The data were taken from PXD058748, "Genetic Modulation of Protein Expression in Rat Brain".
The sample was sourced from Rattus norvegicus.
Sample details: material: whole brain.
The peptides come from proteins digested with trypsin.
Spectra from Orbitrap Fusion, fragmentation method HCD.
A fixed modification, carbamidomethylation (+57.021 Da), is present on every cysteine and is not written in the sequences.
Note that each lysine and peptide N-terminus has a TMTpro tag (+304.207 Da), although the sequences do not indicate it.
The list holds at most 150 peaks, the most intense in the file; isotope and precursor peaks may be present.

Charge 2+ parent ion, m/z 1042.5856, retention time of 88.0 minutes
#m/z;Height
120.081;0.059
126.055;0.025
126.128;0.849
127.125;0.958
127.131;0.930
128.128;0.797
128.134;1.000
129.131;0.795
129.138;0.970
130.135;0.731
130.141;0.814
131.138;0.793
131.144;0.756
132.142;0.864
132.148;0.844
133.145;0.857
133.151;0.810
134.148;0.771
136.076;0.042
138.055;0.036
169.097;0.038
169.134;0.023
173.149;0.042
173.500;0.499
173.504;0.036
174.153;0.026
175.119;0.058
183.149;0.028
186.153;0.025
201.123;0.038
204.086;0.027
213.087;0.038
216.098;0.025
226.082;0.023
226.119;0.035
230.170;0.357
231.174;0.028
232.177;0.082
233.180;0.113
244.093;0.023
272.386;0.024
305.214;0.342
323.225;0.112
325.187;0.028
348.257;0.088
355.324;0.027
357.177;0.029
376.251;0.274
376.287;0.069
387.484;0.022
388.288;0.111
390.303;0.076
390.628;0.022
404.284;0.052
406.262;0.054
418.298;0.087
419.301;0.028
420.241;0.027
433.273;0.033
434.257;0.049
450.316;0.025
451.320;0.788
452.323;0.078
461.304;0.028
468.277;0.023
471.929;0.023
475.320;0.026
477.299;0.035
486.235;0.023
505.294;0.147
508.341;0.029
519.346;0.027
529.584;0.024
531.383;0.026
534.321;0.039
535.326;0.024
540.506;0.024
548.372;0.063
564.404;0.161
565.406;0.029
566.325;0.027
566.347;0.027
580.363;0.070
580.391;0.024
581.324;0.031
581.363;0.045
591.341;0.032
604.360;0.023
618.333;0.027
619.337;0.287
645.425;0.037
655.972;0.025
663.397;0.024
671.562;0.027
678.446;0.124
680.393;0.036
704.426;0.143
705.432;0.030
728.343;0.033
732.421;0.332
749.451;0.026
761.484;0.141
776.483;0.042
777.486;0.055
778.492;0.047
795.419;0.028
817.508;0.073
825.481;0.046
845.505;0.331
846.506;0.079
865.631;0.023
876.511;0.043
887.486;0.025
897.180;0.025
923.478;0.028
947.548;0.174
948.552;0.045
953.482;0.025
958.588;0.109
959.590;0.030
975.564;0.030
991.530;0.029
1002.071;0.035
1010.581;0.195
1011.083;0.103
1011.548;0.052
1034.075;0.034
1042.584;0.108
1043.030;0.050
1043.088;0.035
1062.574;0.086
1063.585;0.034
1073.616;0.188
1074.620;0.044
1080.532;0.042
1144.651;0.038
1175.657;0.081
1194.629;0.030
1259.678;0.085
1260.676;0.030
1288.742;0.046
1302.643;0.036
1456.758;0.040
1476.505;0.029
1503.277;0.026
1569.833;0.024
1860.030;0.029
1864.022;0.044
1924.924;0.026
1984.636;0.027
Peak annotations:
451.320  y1
564.404  y2
678.446  y3
825.481  y4
1011.548  y6
376.251  b1
505.294  b2
619.337  b3
732.421  b4
845.505  b5
958.588  b6
1073.616  b7
1144.651  b8
1259.678  b9
761.484  y4-CH4SO
876.511  y5-CH4SO
923.478  y5-NH3
947.548  y6-CH4SO
1062.574  y7-CH4SO
1175.657  y8-CH4SO
1288.742  y9-CH4SO
1456.758  b11-CH4SO
1569.833  b12-CH4SO
348.257  a1
477.299  a2
591.341  a3
704.426  a4
817.508  a5
1010.581  p-CH4SO++
1034.075  p-NH3++
1042.584  p++
357.177  int. ENL
305.214  cleaved tag
126.128  reporter
127.125  reporter
127.131  reporter
128.128  reporter
128.134  reporter
129.131  reporter
129.138  reporter
130.135  reporter
130.141  reporter
131.138  reporter
131.144  reporter
132.142  reporter
132.148  reporter
133.145  reporter
133.151  reporter
134.148  reporter
452.323  y1 isotope
565.406  y2 isotope
705.432  a4 isotope
846.506  b5 isotope
948.552  y6-CH4SO isotope
959.590  b6 isotope
1011.083  p-CH4SO++ isotope
1043.088  p++ isotope
1063.585  y7-CH4SO isotope
1074.620  b7 isotope
1260.676  b9 isotope
Likeliest peptide: AENLLLDADM(+15.99)NIK (0.99)
Chemical formula: C78[13C]14H156N18[15N]4O29S | Monoisotopic mass: 2083.1480 Da | Precursor error: +4.1 ppm | Share of listed intensity explained: 82% | Cleavages seen: 12 of 12 | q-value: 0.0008 | Precursor neutral mass: 2083.157 Da | Residues the ladder does not order: none